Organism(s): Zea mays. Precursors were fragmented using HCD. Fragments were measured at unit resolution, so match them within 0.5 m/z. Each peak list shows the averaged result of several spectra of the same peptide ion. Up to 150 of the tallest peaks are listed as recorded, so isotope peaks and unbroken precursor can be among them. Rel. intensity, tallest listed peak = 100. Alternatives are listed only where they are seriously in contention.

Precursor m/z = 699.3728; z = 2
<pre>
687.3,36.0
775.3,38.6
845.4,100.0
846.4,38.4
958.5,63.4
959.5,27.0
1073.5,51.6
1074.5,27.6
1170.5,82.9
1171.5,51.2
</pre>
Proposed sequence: AGVPDLASAQELAR (prob. 0.90)
Mods: none | Elemental formula: C59H100N18O21 | Cleavages seen: 5 of 13 | Order not fixed by the main ion series: A1-V3, A7-S8, A9-R14
Assigned peaks: 845.4 = y(8); 1170.5 = y(11); 958.5 = y(9); 1073.5 = y(10); 1171.5 = y(11)+i; 846.4 = y(8)+i; 687.3 = y(6); 1074.5 = y(10)+i; 959.5 = y(9)+i